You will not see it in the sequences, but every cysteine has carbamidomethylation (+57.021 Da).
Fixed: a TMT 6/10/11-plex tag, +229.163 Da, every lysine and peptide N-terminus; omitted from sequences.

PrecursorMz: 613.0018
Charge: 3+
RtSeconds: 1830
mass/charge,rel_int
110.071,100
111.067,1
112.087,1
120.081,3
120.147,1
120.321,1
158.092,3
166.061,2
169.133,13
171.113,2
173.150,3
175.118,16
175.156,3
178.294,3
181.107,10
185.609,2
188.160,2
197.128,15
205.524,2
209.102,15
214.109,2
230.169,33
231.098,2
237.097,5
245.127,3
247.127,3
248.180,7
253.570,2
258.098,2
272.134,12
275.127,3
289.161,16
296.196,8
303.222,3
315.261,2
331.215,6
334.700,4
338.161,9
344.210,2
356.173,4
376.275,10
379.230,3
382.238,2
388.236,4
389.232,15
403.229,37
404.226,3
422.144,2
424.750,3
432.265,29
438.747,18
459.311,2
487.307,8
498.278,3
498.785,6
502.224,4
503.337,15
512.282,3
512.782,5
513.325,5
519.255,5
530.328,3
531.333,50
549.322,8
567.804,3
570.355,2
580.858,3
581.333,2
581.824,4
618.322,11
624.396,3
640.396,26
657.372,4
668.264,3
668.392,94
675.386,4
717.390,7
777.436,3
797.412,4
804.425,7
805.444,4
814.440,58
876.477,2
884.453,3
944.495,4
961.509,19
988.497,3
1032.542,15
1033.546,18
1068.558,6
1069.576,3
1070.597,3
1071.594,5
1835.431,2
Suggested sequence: TTVHHAFPVVTENR (99%)
Modifications: only the fixed ones
Molecular formula: C79[13C]4H130N23[15N]O23
Monoisotopic mass: 1835.9845 Da
Error: -0.5 ppm
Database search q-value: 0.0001
Residues whose order the peaks leave open: T11-E12
Annotation:
175.12 y(1)+
289.16 y(2)+
519.26 y(4)+
618.32 y(5)+
717.39 y(6)+
814.44 y(7)+
961.51 y(8)+
1032.54 y(9)+
331.22 b(1)+
432.27 b(2)+
531.33 b(3)+
668.39 b(4)+
334.70 b(4)++
805.44 b(5)+
403.23 b(5)++
876.48 b(6)+
438.75 b(6)++
512.28 b(7)++
158.09 y(1)-NH3+
272.13 y(2)-NH3+
502.22 y(4)-NH3+
797.41 y(7)-NH3+
944.50 y(8)-NH3+
513.33 b(3)-H2O+
303.22 a(1)+
503.34 a(3)+
640.40 a(4)+
169.13 internal-PV-CO
181.11 internal-HA-CO
197.13 internal-PV
209.10 internal-HA
231.10 internal-TE
245.13 internal-FP
275.13 internal-HH
296.20 internal-PVV
356.17 internal-HAF
110.07 Imm-H
112.09 Imm-R-NH3
120.08 Imm-F
230.17 intact tag
1033.55 y(9)+ isotope

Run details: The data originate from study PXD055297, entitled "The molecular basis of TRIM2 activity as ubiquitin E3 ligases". Organisms in this study: Homo sapiens and Mus musculus. Sample details: method: TMT isobaric labelling, high pH reversed-phase fractionation, nanoLC-MS/MS DDA; fraction: fraction 11. Protease: trypsin. Frag. method: HCD.